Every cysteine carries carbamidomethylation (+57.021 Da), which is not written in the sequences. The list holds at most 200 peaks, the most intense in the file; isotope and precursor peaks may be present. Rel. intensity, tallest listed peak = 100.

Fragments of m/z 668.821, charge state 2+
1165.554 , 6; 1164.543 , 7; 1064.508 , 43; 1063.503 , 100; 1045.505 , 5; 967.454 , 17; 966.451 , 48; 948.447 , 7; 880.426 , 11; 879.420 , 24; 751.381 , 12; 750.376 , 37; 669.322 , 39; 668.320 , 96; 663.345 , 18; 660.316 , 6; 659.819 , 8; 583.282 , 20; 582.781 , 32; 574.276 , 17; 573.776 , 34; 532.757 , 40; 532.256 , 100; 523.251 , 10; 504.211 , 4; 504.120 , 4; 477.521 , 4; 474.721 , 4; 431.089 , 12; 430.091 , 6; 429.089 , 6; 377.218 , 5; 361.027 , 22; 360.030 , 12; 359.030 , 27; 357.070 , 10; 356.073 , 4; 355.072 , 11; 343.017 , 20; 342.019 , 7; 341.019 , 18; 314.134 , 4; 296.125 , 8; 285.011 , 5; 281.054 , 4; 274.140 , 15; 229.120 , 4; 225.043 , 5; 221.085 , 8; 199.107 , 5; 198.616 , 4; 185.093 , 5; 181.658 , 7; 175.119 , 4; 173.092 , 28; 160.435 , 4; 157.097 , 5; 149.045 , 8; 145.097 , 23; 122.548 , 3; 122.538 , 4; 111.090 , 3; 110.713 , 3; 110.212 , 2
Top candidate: TATPSESGTQTTR, very high
Theoretical neutral mass: 1335.6266 Da | Bonds covered: 8 of 12 | Protein: Putative lipoprotein LppO (lppO, P9WK71) | Residues: 73-85 | Species: Mycobacterium tuberculosis | Measured neutral mass: 1335.627 Da
Labelled peaks: a2 at 145.097 | int PS-28 at 157.097 | b2 at 173.092 | y1 at 175.119 | int PS at 185.093 | int TP at 199.107 | b3 at 274.140 | int PSE-18 at 296.125 | int PSE at 314.134 | y3 at 377.218 | y9-18^2 at 474.721 | y10-18^2 at 523.251 | y10^2 at 532.256 | y10^2+i at 532.757 | y11-18^2 at 573.776 | y11-18^2+i at 574.276 | y11^2 at 582.781 | y11^2+i at 583.282 | parent-18^2 at 659.819 | parent-18^2+i at 660.316 | y6 at 663.345 | y7 at 750.376 | y7+i at 751.381 | y8 at 879.420 | y8+i at 880.426 | y9-18 at 948.447 | y9 at 966.451 | y9+i at 967.454 | y10 at 1063.503 | y10+i at 1064.508 | y11 at 1164.543 | y11+i at 1165.554

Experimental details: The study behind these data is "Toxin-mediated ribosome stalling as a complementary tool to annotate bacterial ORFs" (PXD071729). The sample under study is from Mycobacterium tuberculosis H37Rv. enzyme=trypsin. The data come from Orbitrap Eclipse.